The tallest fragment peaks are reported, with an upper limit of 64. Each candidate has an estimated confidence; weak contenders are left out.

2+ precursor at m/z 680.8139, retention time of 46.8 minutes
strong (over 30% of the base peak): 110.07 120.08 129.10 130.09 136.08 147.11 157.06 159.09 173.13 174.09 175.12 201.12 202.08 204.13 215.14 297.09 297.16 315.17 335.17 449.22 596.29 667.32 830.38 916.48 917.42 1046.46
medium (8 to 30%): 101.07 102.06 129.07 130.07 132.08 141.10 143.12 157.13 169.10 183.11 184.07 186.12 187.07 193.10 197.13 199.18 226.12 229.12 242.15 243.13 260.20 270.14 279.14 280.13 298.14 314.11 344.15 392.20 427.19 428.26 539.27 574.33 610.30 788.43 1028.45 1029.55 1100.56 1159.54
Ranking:
* NSLESYAFNM[+57.0215]K: 0.70
Precursor neutral mass: 1359.613 Da
Interpreted peaks: 102.06: imm E | 120.08: imm F | 129.10: y1-H2O | 130.09: y1-NH3 | 136.08: imm Y | 147.11: y1 | 173.13: int. SL-CO | 174.09: a2 | 183.11: int. SL-H2O | 184.07: b2-H2O | 201.12: int. SL | 202.08: b2 | 215.14: int. LE-CO | 243.13: int. LE | 297.16: b3-H2O | 298.14: b3-NH3 | 315.17: b3 | 335.17: y2 | 449.22: y3 | 596.29: y4 | 667.32: y5 | 830.38: y6 | 917.42: y7 | 1028.45: y8-H2O | 1046.46: y8 | 1159.54: y9

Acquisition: The study covers Homo sapiens and Mus musculus. Recorded for this sample: strain: 4T1 (breast cancer cell line); material: exosomes from cell culture supernatant; extract: sequential ultracentrifugation, tryptic digest. Enzyme: trypsin. The experiment used HCD for fragmentation.